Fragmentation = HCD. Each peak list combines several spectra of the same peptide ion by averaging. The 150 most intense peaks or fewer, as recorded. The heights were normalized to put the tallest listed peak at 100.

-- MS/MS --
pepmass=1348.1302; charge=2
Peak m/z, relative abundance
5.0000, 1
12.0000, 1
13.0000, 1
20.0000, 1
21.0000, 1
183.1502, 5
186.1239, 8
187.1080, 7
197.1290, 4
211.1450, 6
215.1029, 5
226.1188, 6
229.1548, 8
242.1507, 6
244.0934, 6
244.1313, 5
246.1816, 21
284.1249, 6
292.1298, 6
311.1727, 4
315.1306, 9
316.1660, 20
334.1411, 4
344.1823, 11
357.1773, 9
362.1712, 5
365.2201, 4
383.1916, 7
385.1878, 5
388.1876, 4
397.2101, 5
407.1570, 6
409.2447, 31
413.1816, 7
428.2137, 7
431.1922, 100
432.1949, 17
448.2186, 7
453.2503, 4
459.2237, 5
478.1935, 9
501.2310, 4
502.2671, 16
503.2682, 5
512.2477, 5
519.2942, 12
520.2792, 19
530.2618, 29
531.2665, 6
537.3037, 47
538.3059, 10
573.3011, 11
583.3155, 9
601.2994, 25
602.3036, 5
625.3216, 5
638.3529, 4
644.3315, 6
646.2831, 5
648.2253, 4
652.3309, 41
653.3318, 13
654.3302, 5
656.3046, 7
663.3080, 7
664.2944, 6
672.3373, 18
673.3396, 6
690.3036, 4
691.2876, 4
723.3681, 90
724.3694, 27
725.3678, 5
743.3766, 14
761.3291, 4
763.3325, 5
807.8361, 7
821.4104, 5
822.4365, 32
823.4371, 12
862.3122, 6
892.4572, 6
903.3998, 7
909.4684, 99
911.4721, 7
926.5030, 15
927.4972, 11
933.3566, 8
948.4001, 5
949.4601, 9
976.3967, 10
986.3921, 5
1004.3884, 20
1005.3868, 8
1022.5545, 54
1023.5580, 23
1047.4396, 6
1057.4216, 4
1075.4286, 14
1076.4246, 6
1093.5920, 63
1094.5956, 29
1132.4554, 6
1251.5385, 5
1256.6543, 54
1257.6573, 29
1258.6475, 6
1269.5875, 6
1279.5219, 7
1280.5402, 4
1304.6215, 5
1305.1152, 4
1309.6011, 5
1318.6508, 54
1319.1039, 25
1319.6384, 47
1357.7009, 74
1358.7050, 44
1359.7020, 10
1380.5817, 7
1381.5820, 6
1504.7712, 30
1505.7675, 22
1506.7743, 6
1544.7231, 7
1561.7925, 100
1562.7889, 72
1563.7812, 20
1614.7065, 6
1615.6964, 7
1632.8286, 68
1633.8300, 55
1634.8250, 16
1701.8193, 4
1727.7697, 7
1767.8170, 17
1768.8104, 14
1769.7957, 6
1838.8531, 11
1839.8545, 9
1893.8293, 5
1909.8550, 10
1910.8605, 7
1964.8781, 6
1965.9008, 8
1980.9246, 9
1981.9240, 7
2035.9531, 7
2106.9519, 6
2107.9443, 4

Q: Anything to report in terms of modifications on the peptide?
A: Yes, the peptide carries carbamidomethylation on C2.

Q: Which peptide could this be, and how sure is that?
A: GC[+57.0215]PAFDVAAACAGFTYALSVADQYVK - near certain

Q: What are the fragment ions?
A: 246.1816 y2 | 409.2447 y3 | 537.3037 y4 | 652.3309 y5 | 723.3681 y6 | 822.4365 y7 | 909.4684 y8 | 1022.5545 y9 | 1093.5920 y10 | 1256.6543 y11 | 1357.7009 y12 | 1504.7712 y13 | 1561.7925 y14 | 1632.8286 y15 | 229.1548 y2-NH3 | 519.2942 y4-H2O | 520.2792 y4-NH3 | 187.1080 internal SV | 215.1029 internal DV | 242.1507 internal VAA | 244.0934 internal DQ | 292.1298 internal QY | 315.1306 internal ADQ | 316.1660 internal PAF | 334.1411 internal AFD | 357.1773 internal DVAA | 362.1712 internal FDV | 407.1570 internal DQY | 431.1922 internal PAFD | 478.1935 internal ADQY | 530.2618 internal PAFDV | 601.2994 internal PAFDVA | 432.1949 internal PAFD M+1 | 531.2665 internal PAFDV M+1 | 538.3059 y4 M+1 | 602.3036 internal PAFDVA M+1 | 653.3318 y5 M+1 | 654.3302 y5 M+2 | 724.3694 y6 M+1 | 725.3678 y6 M+2 | 823.4371 y7 M+1 | 1023.5580 y9 M+1 | 1094.5956 y10 M+1 | 1257.6573 y11 M+1 | 1258.6475 y11 M+2 | 1358.7050 y12 M+1 | 1359.7020 y12 M+2 | 1505.7675 y13 M+1 | 1506.7743 y13 M+2 | 1562.7889 y14 M+1 | 1563.7812 y14 M+2 | 1633.8300 y15 M+1 | 1634.8250 y15 M+2